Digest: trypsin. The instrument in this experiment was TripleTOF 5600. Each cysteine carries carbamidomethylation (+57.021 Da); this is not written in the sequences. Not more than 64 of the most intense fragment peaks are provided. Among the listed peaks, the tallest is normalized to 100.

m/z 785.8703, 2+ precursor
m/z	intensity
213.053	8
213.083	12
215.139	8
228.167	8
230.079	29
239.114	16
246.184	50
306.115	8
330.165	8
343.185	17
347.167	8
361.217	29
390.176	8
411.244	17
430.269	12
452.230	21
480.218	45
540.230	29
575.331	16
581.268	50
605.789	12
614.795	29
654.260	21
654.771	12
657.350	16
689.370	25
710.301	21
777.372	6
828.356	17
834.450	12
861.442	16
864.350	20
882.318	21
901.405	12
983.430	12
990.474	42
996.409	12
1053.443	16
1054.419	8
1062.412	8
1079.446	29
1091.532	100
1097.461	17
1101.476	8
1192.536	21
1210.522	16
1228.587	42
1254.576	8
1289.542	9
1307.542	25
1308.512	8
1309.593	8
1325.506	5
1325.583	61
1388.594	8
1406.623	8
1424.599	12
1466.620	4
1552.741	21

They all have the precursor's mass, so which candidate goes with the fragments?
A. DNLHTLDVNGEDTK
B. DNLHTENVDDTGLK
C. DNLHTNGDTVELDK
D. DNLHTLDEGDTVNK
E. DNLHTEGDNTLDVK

Result: E, DNLHTEGDNTLDVK. For the b and y ions, the match counts are 7 for A, 9 for B, 8 for C, 7 for D and 16 for E.

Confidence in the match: 99%
Fragment annotation: {"246.184": "y2", "575.331": "y5", "689.370": "y6", "861.442": "y8", "990.474": "y9", "1091.532": "y10", "1228.587": "y11", "614.795": "y11(2+)", "230.079": "b2", "480.218": "b4", "581.268": "b5", "710.301": "b6", "996.409": "b9", "1097.461": "b10", "1210.522": "b11", "1325.583": "b12", "605.789": "y11-H2O(2+)", "213.053": "b2-NH3", "864.350": "b8-H2O", "1079.446": "b10-H2O", "540.230": "b10-H2O(2+)", "1192.536": "b11-H2O", "1307.542": "b12-H2O", "1308.512": "b12-NH3", "654.771": "b12-NH3(2+)", "1406.623": "b13-H2O", "452.230": "a4", "777.372": "prec-NH3(2+)", "215.139": "TL internal", "239.114": "HT internal", "330.165": "TLD internal"}